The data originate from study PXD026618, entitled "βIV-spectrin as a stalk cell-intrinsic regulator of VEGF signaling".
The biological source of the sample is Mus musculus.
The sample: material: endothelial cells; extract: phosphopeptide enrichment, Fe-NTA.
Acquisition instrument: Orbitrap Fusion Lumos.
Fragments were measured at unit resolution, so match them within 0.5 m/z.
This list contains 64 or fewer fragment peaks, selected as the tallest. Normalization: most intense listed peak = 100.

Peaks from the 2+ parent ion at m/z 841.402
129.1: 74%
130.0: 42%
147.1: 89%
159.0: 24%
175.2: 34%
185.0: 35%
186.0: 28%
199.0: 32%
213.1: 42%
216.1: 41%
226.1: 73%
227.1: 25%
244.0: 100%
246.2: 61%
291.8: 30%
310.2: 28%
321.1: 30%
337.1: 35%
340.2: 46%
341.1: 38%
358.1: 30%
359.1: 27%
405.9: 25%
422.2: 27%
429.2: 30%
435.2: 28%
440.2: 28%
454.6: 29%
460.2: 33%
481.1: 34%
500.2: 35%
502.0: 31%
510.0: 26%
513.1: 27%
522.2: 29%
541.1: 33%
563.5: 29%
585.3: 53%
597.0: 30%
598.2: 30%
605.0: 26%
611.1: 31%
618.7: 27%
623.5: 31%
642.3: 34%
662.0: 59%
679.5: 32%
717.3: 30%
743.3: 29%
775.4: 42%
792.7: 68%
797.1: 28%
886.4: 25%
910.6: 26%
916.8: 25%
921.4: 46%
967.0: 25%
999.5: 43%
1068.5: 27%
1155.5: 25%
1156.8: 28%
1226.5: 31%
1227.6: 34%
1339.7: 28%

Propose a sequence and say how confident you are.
{"NENASFPRT(ph)PELVK": "98%"}

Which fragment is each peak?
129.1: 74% y1-H2O
130.0: 42% unassigned
147.1: 89% y1
159.0: 24% unassigned
175.2: 34% unassigned
185.0: 35% unassigned
186.0: 28% unassigned
199.0: 32% unassigned
213.1: 42% unassigned
216.1: 41% a2
226.1: 73% b2-H2O
227.1: 25% unassigned
244.0: 100% b2
246.2: 61% y2
291.8: 30% unassigned
310.2: 28% unassigned
321.1: 30% unassigned
337.1: 35% unassigned
340.2: 46% b3-H2O
341.1: 38% unassigned
358.1: 30% b3
359.1: 27% unassigned
405.9: 25% unassigned
422.2: 27% unassigned
429.2: 30% b4
435.2: 28% unassigned
440.2: 28% unassigned
454.6: 29% unassigned
460.2: 33% unassigned
481.1: 34% unassigned
500.2: 35% b9-H3PO4++
502.0: 31% unassigned
510.0: 26% unassigned
513.1: 27% unassigned
522.2: 29% unassigned
541.1: 33% unassigned
563.5: 29% unassigned
585.3: 53% y5
597.0: 30% unassigned
598.2: 30% unassigned
605.0: 26% unassigned
611.1: 31% unassigned
618.7: 27% unassigned
623.5: 31% unassigned
642.3: 34% unassigned
662.0: 59% unassigned
679.5: 32% unassigned
717.3: 30% unassigned
743.3: 29% b7-NH3
775.4: 42% unassigned
792.7: 68% precursor-H3PO4++
797.1: 28% unassigned
886.4: 25% unassigned
910.6: 26% unassigned
916.8: 25% unassigned
921.4: 46% y8-H3PO4
967.0: 25% unassigned
999.5: 43% b9-H3PO4
1068.5: 27% y9-H3PO4
1155.5: 25% y10-H3PO4
1156.8: 28% unassigned
1226.5: 31% unassigned
1227.6: 34% unassigned
1339.7: 28% unassigned

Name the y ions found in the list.
y1, y2 and y5.

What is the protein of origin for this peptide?
Reticulon-4 (Rtn4, Q99P72), residues 422 to 435.

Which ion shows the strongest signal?
m/z: 244.0 | Ion: b2 | Description: the first 2 residues (NE), charge 1+